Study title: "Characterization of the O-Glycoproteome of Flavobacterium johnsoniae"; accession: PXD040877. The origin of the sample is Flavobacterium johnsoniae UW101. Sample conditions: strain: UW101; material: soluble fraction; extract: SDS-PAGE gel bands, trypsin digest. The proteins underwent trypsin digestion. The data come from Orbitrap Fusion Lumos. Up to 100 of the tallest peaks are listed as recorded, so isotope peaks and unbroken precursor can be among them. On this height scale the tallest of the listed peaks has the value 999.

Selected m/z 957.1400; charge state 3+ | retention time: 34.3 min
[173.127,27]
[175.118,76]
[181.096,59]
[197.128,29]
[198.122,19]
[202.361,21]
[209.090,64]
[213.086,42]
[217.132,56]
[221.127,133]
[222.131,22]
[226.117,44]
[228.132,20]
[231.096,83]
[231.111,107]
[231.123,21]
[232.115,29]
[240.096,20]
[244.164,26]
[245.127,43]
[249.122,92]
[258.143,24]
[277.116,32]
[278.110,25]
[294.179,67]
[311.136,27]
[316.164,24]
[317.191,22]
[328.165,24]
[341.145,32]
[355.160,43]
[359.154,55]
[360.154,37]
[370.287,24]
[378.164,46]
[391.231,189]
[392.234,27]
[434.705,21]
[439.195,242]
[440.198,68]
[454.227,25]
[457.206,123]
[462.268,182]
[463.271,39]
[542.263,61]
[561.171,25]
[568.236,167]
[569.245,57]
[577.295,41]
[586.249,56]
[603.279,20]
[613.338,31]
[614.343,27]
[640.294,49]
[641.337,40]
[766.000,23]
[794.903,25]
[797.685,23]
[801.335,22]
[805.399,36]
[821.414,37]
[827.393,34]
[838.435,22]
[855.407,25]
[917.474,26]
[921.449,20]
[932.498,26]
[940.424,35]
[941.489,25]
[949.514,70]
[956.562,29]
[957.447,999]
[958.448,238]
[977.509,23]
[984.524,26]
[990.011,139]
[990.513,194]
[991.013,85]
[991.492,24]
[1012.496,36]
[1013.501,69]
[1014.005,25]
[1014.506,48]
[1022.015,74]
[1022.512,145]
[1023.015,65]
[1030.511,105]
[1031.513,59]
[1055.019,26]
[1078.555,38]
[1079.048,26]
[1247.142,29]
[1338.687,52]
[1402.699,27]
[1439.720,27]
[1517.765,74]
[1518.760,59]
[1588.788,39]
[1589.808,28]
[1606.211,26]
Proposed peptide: [-17.0265]-QPFTEQLPSSNRVPM[+15.9949]KPQEVDAPFK - confident
PTMs: cyclisation to pyroglutamate on the N-terminus and oxidation on M15
Molecular formula: C128H197N33O40S
Calculated mass: 2868.4116 Da
Explained intensity: 46%
Cleavages seen: 12 of 24
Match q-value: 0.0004
Protein match: Chromosomal replication initiator protein DnaA (dnaA, A5FP28)
Organism: Flavobacterium johnsoniae
Precursor neutral mass: 2868.398 Da
Residues the ladder does not order: Q1-P2, F3-T4, P8-V13, P14-K16, P17-Q18, E19-V20, F24-K25
Matched peaks: 181.096 a2, 209.090 b2, 294.179 y2, 316.164 int APF, 328.165 a3, 341.145 int TEQ-18, 355.160 int PQE, 359.154 int TEQ, 360.154 int FTE-18, 378.164 int FTE, 391.231 y3, 392.234 y3 M+1, 439.195 b4-18, 440.198 b4-18 M+1, 454.227 int PQEV, 457.206 b4, 462.268 y4, 463.271 y4 M+1, 542.263 int PSSNR, 568.236 b5-18, 569.245 b5-18 M+1, 577.295 y5, 586.249 b5, 640.294 int PQEVDA, 641.337 int PSSNRV, 805.399 y7, 827.393 b7, 990.011 y18-64^2, 990.513 y18-64^2 M+1, 991.013 y18-64^2 M+2, 1012.496 y9-18, 1022.015 y18^2, 1022.512 y18^2 M+1, 1023.015 y18^2 M+2, 1030.511 y9, 1031.513 y9 M+1, 1078.555 y19^2, 1079.048 y19^2 M+1, 1402.699 y12